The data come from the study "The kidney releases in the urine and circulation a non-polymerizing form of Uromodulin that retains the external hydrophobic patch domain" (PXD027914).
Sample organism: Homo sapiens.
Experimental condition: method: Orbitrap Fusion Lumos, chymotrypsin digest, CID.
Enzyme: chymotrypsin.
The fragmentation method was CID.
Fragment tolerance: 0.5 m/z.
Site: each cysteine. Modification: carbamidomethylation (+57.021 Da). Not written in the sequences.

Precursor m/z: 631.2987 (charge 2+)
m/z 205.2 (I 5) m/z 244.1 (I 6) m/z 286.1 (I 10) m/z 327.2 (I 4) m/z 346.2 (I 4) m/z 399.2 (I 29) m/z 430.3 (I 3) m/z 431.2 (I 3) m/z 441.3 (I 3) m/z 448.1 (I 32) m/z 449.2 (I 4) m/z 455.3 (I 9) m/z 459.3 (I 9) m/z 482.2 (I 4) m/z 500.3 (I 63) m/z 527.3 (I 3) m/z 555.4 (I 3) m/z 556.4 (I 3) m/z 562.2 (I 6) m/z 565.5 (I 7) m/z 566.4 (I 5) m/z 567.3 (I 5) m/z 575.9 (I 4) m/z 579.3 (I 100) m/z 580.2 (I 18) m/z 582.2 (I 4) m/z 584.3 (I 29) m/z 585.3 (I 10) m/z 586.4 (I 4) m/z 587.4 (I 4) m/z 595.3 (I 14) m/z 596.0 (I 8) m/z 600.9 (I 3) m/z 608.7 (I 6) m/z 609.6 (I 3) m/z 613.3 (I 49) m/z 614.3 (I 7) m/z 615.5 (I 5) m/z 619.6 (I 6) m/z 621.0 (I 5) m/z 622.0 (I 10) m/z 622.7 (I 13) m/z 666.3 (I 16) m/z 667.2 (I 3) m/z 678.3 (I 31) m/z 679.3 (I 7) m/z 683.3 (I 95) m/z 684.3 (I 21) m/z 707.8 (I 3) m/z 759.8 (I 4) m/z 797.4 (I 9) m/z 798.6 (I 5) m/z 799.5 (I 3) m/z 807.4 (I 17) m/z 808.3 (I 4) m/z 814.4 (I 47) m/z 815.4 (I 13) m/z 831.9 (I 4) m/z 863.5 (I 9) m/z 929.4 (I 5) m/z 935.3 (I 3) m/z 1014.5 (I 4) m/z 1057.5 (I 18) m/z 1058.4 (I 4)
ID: VNIQEVMDQW, probability 0.99
PTMs: none | Chemical formula: C55H84N14O18S | Calculated mass: 1260.5809 Da | Error: +1.6 ppm | Precursor neutral mass: 1260.583 Da | Order not shown by the fragments: V1-I3
Matched peaks:
m/z 205.2 (I 5) [y1+] m/z 244.1 (I 6) [unassigned] m/z 286.1 (I 10) [unassigned] m/z 327.2 (I 4) [b3+] m/z 346.2 (I 4) [unassigned] m/z 399.2 (I 29) [unassigned] m/z 430.3 (I 3) [y3-H2O+] m/z 431.2 (I 3) [y3-NH3+] m/z 441.3 (I 3) [unassigned] m/z 448.1 (I 32) [y3+] m/z 449.2 (I 4) [y3+ 13C] m/z 455.3 (I 9) [b4+] m/z 459.3 (I 9) [unassigned] m/z 482.2 (I 4) [unassigned] m/z 500.3 (I 63) [unassigned] m/z 527.3 (I 3) [unassigned] m/z 555.4 (I 3) [unassigned] m/z 556.4 (I 3) [unassigned] m/z 562.2 (I 6) [y4-NH3+] m/z 565.5 (I 7) [unassigned] m/z 566.4 (I 5) [unassigned] m/z 567.3 (I 5) [b5-NH3+] m/z 575.9 (I 4) [unassigned] m/z 579.3 (I 100) [y4+] m/z 580.2 (I 18) [y4+ 13C] m/z 582.2 (I 4) [unassigned] m/z 584.3 (I 29) [b5+] m/z 585.3 (I 10) [b5+ 13C] m/z 586.4 (I 4) [unassigned] m/z 587.4 (I 4) [unassigned] m/z 595.3 (I 14) [unassigned] m/z 596.0 (I 8) [unassigned] m/z 600.9 (I 3) [unassigned] m/z 608.7 (I 6) [unassigned] m/z 609.6 (I 3) [unassigned] m/z 613.3 (I 49) [unassigned] m/z 614.3 (I 7) [unassigned] m/z 615.5 (I 5) [unassigned] m/z 619.6 (I 6) [unassigned] m/z 621.0 (I 5) [unassigned] m/z 622.0 (I 10) [unassigned] m/z 622.7 (I 13) [unassigned] m/z 666.3 (I 16) [b6-NH3+] m/z 667.2 (I 3) [b6-NH3+ 13C] m/z 678.3 (I 31) [y5+] m/z 679.3 (I 7) [y5+ 13C] m/z 683.3 (I 95) [b6+] m/z 684.3 (I 21) [b6+ 13C] m/z 707.8 (I 3) [unassigned] m/z 759.8 (I 4) [unassigned] m/z 797.4 (I 9) [b7-NH3+] m/z 798.6 (I 5) [unassigned] m/z 799.5 (I 3) [unassigned] m/z 807.4 (I 17) [y6+] m/z 808.3 (I 4) [y6+ 13C] m/z 814.4 (I 47) [b7+] m/z 815.4 (I 13) [b7+ 13C] m/z 831.9 (I 4) [unassigned] m/z 863.5 (I 9) [unassigned] m/z 929.4 (I 5) [b8+] m/z 935.3 (I 3) [y7+] m/z 1014.5 (I 4) [unassigned] m/z 1057.5 (I 18) [b9+] m/z 1058.4 (I 4) [b9+ 13C]